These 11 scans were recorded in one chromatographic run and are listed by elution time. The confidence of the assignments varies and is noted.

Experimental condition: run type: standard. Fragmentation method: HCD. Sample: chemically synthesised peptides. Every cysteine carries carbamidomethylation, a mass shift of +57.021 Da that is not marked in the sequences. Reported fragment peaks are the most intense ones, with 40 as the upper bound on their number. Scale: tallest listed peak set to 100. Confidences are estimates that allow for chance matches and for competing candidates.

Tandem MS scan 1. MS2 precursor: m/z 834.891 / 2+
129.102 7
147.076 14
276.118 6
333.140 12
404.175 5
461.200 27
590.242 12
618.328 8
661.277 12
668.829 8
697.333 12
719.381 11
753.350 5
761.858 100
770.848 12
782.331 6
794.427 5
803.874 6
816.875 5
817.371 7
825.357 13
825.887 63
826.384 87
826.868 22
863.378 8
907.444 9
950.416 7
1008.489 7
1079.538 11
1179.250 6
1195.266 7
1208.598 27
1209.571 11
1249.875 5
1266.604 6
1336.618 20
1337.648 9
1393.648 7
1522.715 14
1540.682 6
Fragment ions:
147.076 y_1
276.118 y_2
333.140 y_3
404.175 y_4
461.200 y_5
590.242 y_6
618.328 b_5
661.277 y_7
668.829 b_13^2+
697.333 b_14^2+
719.381 b_6
753.350 b_15-NH3^2+
761.858 b_15^2+
770.848 y_15^2+
825.887 parent-H2O^2+
826.384 parent-NH3^2+
863.378 y_9
907.444 b_8
950.416 y_10
1008.489 b_9
1079.538 b_10
1208.598 b_11
1336.618 b_13
1393.648 b_14
1522.715 b_15
1540.682 y_15
ID: KTEKMTSTTAEGAGEQ
How sure: 99%
Mods: none
Calculated mass: 1667.7672 Da
Bond coverage: 12 of 15
Observed mass: 1667.767 Da
Residues the ladder does not order: T2-M5

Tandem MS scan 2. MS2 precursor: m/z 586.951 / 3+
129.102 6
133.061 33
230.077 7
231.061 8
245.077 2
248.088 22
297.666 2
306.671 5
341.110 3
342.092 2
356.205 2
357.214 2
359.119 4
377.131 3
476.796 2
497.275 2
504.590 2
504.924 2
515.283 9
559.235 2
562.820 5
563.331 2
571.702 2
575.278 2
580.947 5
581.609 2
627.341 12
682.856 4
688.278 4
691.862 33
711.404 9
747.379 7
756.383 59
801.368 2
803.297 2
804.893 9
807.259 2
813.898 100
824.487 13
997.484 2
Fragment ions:
133.061 y_1
230.077 y_2-H2O
231.061 y_2-NH3
245.077 internal-DE
248.088 y_2
297.666 b_6-H2O^2+
306.671 b_6^2+
356.205 b_7^2+
357.214 b_3
359.119 y_3-H2O
377.131 y_3
476.796 b_9^2+
497.275 b_5-H2O
515.283 b_5
562.820 b_11^2+
580.947 parent-H2O^3+
627.341 b_12^2+
682.856 b_13-H2O^2+
691.862 b_13^2+
711.404 b_7
747.379 b_14-H2O^2+
756.383 b_14^2+
804.893 b_15-H2O^2+
807.259 y_7
813.898 b_15^2+
824.487 b_8
ID: KLDGTPVIKGDEEEDN
How sure: 99%
Mods: none
Calculated mass: 1757.8319 Da
Bond coverage: 11 of 15
Observed mass: 1757.831 Da
Residues the ladder does not order: K1-D3, G4-T5, G10-D11

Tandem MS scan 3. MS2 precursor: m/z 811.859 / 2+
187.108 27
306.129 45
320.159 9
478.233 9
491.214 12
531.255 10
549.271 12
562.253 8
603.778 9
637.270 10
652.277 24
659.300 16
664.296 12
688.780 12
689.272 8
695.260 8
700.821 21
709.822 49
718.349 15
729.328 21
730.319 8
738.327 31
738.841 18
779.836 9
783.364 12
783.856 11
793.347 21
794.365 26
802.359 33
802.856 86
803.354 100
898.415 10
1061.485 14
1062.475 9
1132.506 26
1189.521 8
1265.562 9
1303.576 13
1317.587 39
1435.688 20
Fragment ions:
306.129 y_3
320.159 b_3
491.214 y_5
562.253 y_6
652.277 y_12^2+
659.300 b_12^2+
700.821 b_13-H2O^2+
709.822 b_13^2+
729.328 b_14-H2O^2+
730.319 y_14^2+
738.327 b_14^2+
783.364 b_7
802.856 parent-H2O^2+
803.354 parent-NH3^2+
898.415 b_8
1061.485 b_9
1132.506 b_10
1189.521 b_11
1303.576 y_12
1317.587 b_12
ID: YGVPHTQDYAGQTGE
How sure: 99%
Mods: none
Calculated mass: 1621.7009 Da
Bond coverage: 10 of 14
Observed mass: 1621.703 Da
Residues the ladder does not order: G2-V3, P4-Q7

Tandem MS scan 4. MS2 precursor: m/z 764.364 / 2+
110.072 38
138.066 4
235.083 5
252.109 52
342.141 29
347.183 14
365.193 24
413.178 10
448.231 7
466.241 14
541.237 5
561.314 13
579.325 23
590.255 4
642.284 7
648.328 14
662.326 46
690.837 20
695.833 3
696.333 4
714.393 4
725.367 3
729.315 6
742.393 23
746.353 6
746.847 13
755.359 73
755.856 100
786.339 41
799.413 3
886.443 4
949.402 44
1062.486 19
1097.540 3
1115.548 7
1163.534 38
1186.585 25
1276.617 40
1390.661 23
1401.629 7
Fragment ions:
110.072 imm H
235.083 b_2-NH3
252.109 b_2
342.141 y_3
347.183 b_3-H2O
365.193 b_3
413.178 y_4
448.231 b_4-H2O
466.241 b_4
541.237 y_5
561.314 b_5-H2O
579.325 b_5
642.284 y_6
662.326 b_12^2+
690.837 b_13^2+
695.833 y_13^2+
696.333 y_13^2+ isotope
714.393 a_6
725.367 b_6-NH3
729.315 y_7
742.393 b_6
755.359 parent-H2O^2+
755.856 parent-NH3^2+
786.339 y_8
799.413 b_7
886.443 b_8
949.402 y_9
1062.486 y_10
1097.540 b_10-H2O
1115.548 b_10
1163.534 y_11
1186.585 b_11
1276.617 y_12
1390.661 y_13
ID: HNLTLYGSTQAHGE
How sure: 99%
Mods: none
Calculated mass: 1526.7114 Da
Bond coverage: 13 of 13
Observed mass: 1526.713 Da
Residues the ladder does not order: none

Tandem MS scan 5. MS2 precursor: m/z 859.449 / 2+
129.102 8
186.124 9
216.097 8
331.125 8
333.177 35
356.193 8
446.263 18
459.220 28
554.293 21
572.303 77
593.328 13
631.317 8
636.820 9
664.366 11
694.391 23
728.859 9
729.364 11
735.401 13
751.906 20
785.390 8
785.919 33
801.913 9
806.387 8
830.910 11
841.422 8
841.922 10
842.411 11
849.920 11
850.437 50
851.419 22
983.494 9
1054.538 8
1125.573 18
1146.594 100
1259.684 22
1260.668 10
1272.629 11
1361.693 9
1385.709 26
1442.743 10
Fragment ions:
186.124 internal-GK
216.097 b_2
331.125 b_3
333.177 y_3
446.263 y_4
459.220 b_4
554.293 b_5-H2O
572.303 b_5
593.328 y_5
636.820 b_11^2+
664.366 y_6
694.391 y_12^2+
735.401 y_7
751.906 y_13^2+
785.919 b_14^2+
850.437 parent-H2O^2+
983.494 b_8
1054.538 b_9
1125.573 b_10
1146.594 y_10
1259.684 y_11
1272.629 b_11
1385.709 b_12
1442.743 b_13
ID: SQDKLPWQAAFIGKE
How sure: 99%
Mods: none
Calculated mass: 1716.8835 Da
Bond coverage: 11 of 14
Observed mass: 1716.883 Da
Residues the ladder does not order: S1-Q2, P6-Q8

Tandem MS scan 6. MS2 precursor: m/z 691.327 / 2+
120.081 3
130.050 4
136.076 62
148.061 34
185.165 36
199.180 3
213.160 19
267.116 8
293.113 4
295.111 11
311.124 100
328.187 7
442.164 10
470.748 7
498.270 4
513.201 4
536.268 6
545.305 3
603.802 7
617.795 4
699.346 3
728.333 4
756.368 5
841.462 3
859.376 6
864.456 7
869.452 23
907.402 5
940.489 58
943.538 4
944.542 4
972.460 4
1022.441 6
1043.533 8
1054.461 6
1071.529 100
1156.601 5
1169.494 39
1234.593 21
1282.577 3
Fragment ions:
120.081 imm F
130.050 y_1-H2O
136.076 imm Y
148.061 y_1
185.165 a_2
213.160 b_2
267.116 internal-MY-CO
293.113 y_2-H2O
295.111 internal-MY
311.124 y_2
328.187 b_3
442.164 y_3
470.748 b_9^2+
513.201 y_4
536.268 b_10^2+
617.795 b_11^2+
699.346 b_6
756.368 b_7
841.462 a_8
869.452 b_8
907.402 y_8
940.489 b_9
1043.533 a_10
1054.461 y_9
1071.529 b_10
1169.494 y_10
1234.593 b_11
1282.577 y_11
ID: VIDFSHGLAMYE
How sure: 99%
Mods: none
Calculated mass: 1380.6384 Da
Bond coverage: 10 of 11
Observed mass: 1380.639 Da
Residues the ladder does not order: S5-H6

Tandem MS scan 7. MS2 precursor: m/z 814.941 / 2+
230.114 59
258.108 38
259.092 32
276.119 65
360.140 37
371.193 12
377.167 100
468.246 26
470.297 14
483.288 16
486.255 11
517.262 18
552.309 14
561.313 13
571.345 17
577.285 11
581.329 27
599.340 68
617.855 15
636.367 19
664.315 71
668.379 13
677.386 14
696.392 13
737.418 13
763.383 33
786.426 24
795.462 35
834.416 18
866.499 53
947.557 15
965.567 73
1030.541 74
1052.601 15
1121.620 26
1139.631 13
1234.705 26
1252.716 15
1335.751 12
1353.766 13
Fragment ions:
230.114 internal-TQ
258.108 y_2-H2O
259.092 y_2-NH3
276.119 y_2
360.140 y_3-NH3
377.167 y_3
470.297 b_5
571.345 a_6
577.285 y_5
581.329 b_6-H2O
599.340 b_6
664.315 y_6
696.392 b_7
763.383 y_7
795.462 b_8
834.416 y_8
866.499 b_9
947.557 b_10-H2O
965.567 b_10
1030.541 y_10
1052.601 b_11
1121.620 b_12-H2O
1139.631 b_12
1234.705 b_13-H2O
1252.716 b_13
1335.751 b_14-H2O
1353.766 b_14
ID: VGLSLEPVAVSSITQE
How sure: 99%
Mods: none
Calculated mass: 1627.8669 Da
Bond coverage: 10 of 15
Observed mass: 1627.867 Da
Residues the ladder does not order: V1-L5, Q15-E16

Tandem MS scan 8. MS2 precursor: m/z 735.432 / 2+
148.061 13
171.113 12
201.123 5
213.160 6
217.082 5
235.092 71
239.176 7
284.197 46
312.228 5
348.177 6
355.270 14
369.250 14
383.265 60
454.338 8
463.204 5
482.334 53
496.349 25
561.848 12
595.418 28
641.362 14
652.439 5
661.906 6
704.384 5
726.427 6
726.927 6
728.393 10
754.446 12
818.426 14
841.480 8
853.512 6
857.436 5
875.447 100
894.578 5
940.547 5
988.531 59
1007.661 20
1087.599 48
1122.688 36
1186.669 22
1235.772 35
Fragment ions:
148.061 y_1
171.113 b_2
201.123 internal-LS
213.160 internal-IV
217.082 y_2-H2O
235.092 y_2
284.197 b_3
312.228 internal-IVV
348.177 y_3
355.270 a_4
369.250 internal-VVLG
383.265 b_4
454.338 a_5
463.204 y_4
482.334 b_5
561.848 b_11^2+
595.418 b_6
652.439 b_7
661.906 b_13^2+
704.384 y_6
726.427 parent-H2O^2+
726.927 parent-H2O^2+ isotope
818.426 y_7
857.436 y_8-H2O
875.447 y_8
894.578 b_9
988.531 y_9
1007.661 b_10
1087.599 y_10
1122.688 b_11
1186.669 y_11
1235.772 b_12
ID: VAIVVLGNKIDLSE
How sure: 99%
Mods: none
Calculated mass: 1468.8501 Da
Bond coverage: 12 of 13
Observed mass: 1468.849 Da
Residues the ladder does not order: V1-A2

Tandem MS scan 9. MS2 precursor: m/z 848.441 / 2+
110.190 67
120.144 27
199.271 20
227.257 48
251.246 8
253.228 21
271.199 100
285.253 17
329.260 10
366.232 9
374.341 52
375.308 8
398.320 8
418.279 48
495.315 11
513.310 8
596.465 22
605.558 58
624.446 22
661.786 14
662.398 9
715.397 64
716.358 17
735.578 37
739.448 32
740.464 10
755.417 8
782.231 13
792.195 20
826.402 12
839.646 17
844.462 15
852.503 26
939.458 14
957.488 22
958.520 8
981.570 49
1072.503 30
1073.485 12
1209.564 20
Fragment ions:
852.503 b_7
939.458 y_8-H2O
1072.503 y_9
1209.564 y_10
ID: LLFLHDIEPSIFHD
How sure: 60%
Observed mass: 1694.867 Da

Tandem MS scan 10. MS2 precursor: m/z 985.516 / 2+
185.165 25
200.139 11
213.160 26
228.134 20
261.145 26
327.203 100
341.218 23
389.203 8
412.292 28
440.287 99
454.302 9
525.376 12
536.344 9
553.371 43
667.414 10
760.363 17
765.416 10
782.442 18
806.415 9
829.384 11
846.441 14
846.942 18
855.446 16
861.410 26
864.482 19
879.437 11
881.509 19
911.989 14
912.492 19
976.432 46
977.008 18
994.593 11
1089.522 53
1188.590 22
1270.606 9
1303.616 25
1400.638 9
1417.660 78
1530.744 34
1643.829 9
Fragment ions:
185.165 a_2
200.139 internal-IN-CO
213.160 b_2
228.134 internal-IN
261.145 y_2
327.203 b_3
341.218 internal-INL
389.203 y_3
412.292 a_4
440.287 b_4
454.302 internal-INLL
525.376 a_5
536.344 b_5-NH3
553.371 b_5
667.414 b_6
760.363 y_6
765.416 b_7-NH3
782.442 b_7
846.441 b_15-H2O^2+
846.942 b_15-H2O^2+ isotope
855.446 b_15^2+
861.410 y_7
864.482 b_8-NH3
879.437 y_15^2+
881.509 b_8
911.989 b_16^2+
912.492 b_16^2+ isotope
976.432 y_8
977.008 parent-NH3^2+
994.593 b_9
1089.522 y_9
1188.590 y_10
1303.616 y_11
1400.638 y_12-NH3
1417.660 y_12
1530.744 y_13
1643.829 y_14
ID: VINLLNDVLDTHFSQLE
How sure: 99%
Mods: none
Calculated mass: 1969.0157 Da
Bond coverage: 13 of 16
Observed mass: 1969.017 Da
Residues the ladder does not order: V1-I2, H12-S14

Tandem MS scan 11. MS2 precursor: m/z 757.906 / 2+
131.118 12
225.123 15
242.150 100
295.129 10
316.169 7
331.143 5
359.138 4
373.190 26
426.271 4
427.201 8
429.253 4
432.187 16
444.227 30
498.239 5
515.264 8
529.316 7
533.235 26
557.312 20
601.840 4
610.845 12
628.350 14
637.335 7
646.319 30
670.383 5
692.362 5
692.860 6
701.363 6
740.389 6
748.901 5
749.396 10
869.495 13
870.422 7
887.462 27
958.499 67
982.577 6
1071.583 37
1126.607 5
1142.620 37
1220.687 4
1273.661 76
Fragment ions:
225.123 b_2-NH3
242.150 b_2
295.129 y_2
316.169 internal-MAL
331.143 internal-QMA
373.190 b_3
426.271 internal-LAQI
427.201 b_4-NH3
432.187 y_3
444.227 b_4
529.316 a_5
533.235 y_4
557.312 b_5
601.840 b_11-H2O^2+
610.845 b_11^2+
628.350 b_6
637.335 y_11^2+
646.319 y_5
692.362 y_12-H2O^2+
692.860 y_12-H2O^2+ isotope
701.363 y_12^2+
748.901 parent-H2O^2+
749.396 parent-NH3^2+
869.495 b_8
887.462 y_7
958.499 y_8
982.577 b_9
1071.583 y_9
1142.620 y_10
1220.687 b_11
1273.661 y_11
ID: LQMALAQILTHFE
How sure: 99%
Mods: none
Calculated mass: 1513.7963 Da
Bond coverage: 10 of 12
Observed mass: 1513.797 Da
Residues the ladder does not order: Q7-I8, F12-E13